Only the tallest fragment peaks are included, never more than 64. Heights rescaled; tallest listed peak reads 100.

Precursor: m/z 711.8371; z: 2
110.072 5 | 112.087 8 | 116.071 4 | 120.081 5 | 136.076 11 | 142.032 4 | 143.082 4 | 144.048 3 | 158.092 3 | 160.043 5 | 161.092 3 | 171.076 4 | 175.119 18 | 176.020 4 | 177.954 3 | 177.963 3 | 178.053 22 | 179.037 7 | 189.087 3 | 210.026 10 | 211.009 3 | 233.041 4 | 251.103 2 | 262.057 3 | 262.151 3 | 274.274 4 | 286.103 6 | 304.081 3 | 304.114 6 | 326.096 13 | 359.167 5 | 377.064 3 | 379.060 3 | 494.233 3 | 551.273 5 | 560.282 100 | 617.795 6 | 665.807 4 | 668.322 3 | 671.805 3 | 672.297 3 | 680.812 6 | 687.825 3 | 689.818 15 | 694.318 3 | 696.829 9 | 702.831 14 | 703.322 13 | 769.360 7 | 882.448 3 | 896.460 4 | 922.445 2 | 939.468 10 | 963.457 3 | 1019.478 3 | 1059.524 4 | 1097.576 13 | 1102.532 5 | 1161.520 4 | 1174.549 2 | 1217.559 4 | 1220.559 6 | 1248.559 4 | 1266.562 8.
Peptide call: STDYGIFQINSR and a sodium ion in place of a proton (+21.982 Da), position not fixed by the fragments (prob. 40%); alternatively something else (prob. 60%)
Neutral mass: 1421.660 Da
Identified fragments:
- 112.087: imm R-NH3
- 120.081: imm F
- 136.076: imm Y
- 158.092: y1-NH3
- 161.092: a2
- 171.076: b2-H2O
- 175.119: y1
- 189.087: b2
- 262.151: y2
- 326.096: b3
- 359.167: y3-NH3
- 617.795: y10++
- 668.322: y11++
- 702.831: parent-H2O++
- 703.322: parent-NH3++
- 1097.576: y9
- 1161.520: b10
- 1217.559: y10-NH3
- 1220.559: a11
- 1248.559: b11

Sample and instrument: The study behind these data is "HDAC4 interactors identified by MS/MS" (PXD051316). The analysed material came from Homo sapiens. Recorded for this sample: strain: SK-LMS-1; material: cell lysate; genotype: HDAC4-GFP expression; treatment: HDAC4-GFP pull-down (GFP-Trap beads); extract: immunoprecipitate, in-gel trypsin digest; method: nano LC-MS/MS, Top20 data-dependent acquisition. The proteins underwent trypsin digestion. The fragments were produced by HCD.